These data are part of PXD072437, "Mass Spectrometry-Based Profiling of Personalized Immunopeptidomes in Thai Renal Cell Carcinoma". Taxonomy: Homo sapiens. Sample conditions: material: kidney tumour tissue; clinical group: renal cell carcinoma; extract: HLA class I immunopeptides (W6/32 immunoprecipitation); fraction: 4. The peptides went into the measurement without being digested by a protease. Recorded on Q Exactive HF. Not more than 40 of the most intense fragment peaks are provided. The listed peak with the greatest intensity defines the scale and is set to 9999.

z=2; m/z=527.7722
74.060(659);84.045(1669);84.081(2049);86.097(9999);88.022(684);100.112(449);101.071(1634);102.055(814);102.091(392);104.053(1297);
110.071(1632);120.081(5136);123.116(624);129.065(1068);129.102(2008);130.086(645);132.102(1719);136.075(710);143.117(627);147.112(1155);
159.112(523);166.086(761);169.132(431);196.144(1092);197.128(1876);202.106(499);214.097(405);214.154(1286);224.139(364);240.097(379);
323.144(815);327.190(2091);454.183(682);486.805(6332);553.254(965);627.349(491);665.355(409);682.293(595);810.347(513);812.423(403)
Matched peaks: imm E-H2O 84.045, imm L/I 86.097, imm Q 101.071, imm E 102.055, imm M 104.053, imm H 110.071, y1 132.102, b3 323.144, b4 454.183, b5 553.254, b6 682.293, b7 810.347
Leading candidate: GQHMVEQLL [near certain]
Modified residues: none; Formula: C45H75N13O14S; Precursor error: +2.0 ppm; Bonds covered: 6 of 8; Protein match: Sterol-4-alpha-carboxylate 3-dehydrogenase, decarboxylating (NSDHL, Q15738); Protein positions: 50-58; Protein's organism: Homo sapiens